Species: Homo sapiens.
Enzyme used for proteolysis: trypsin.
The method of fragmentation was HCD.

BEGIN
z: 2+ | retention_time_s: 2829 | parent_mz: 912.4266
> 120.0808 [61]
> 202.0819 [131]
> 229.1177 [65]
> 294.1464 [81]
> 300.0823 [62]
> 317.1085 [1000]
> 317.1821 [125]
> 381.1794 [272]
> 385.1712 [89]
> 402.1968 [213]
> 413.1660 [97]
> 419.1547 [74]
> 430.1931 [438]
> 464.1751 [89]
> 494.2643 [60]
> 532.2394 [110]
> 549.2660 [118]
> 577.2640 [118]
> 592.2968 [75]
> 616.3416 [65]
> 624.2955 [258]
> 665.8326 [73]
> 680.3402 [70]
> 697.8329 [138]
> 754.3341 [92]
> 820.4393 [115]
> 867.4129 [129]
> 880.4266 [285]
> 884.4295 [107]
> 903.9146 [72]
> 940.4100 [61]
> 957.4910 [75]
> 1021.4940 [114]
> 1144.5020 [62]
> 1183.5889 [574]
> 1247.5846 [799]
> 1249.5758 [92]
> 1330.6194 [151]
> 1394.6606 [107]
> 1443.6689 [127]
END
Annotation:
120.08	immonium F
202.08	b2
229.12	int. DL
294.15	y2
300.08	b3-NH3
317.11	b3
317.18	y3-CH4SO
381.18	y3
402.20	a4
413.17	b4-NH3
430.19	b4
494.26	y4
549.27	a5
577.26	b5
592.30	y10-CH4SO(2+)
616.34	y5-CH4SO
624.30	y10(2+)
665.83	y11-CH4SO(2+)
680.34	y5
697.83	y11(2+)
754.33	int. PEHGFW
820.44	y7-CH4SO
867.41	y7-NH3
880.43	precursor-CH4SO(2+)
884.43	y7
903.91	precursor-NH3(2+)
940.41	b8
957.49	y8-CH4SO
1021.49	y8
1144.50	b10
1183.59	y10-CH4SO
1247.58	y10
1394.66	y11
1443.67	b12
Proposed sequence: SNDLFPEHGFWISM[Oxidation]K - 99%
Precursor mass error: +2.1 ppm | From protein: Ret finger protein-like 4B (RFPL4B, Q6ZWI9) | Protein positions: 171-185 | Measured neutral mass: 1822.839 Da | Order taken from the database: S1-N2, P6-E7, G9-F10, M14-K15